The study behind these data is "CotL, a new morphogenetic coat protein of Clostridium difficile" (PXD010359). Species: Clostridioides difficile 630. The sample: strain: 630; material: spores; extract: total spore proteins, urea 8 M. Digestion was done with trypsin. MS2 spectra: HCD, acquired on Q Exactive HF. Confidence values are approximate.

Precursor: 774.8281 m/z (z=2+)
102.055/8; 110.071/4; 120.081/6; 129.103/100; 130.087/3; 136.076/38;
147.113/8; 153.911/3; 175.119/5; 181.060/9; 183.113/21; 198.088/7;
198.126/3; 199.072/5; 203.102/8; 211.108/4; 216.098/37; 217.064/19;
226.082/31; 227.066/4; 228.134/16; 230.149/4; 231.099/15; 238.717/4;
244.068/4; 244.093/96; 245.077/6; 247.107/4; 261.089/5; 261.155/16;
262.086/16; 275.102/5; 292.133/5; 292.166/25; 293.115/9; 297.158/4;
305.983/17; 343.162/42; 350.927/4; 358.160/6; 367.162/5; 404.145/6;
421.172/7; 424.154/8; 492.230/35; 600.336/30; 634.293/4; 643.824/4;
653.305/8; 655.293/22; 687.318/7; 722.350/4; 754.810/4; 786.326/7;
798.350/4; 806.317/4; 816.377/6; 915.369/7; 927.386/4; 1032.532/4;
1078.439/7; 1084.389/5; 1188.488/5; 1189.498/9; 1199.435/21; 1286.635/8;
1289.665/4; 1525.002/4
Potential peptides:
  NEVQYEMYKTED | 0.99
Modified residues: none | Precursor error: -2.2 ppm | Backbone bonds with an ion: 7 of 11 | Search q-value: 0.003 | Source protein: Ferredoxin/flavodoxin oxidoreductase,alpha subunit (CD630_01160, Q18CK8) | Residues: 236-247 | Taxon: Clostridioides difficile | Neutral mass: 1547.642 Da
Assignments: 492.230 (y4); 655.293 (y5 +Y); 786.326 (y6 +M); 915.369 (y7 +E); 1078.439 (y8 +Y); 244.093 (b2 +NE); 343.162 (b3 +V); 245.077 (y2-H2O); 1188.488 (y9-H2O); 226.082 (b2-H2O); 227.066 (b2-NH3); 216.098 (a2); 421.172 (internal-QYE); 424.154 (internal-YEM); 102.055 (imm(E)); 136.076 (imm(Y))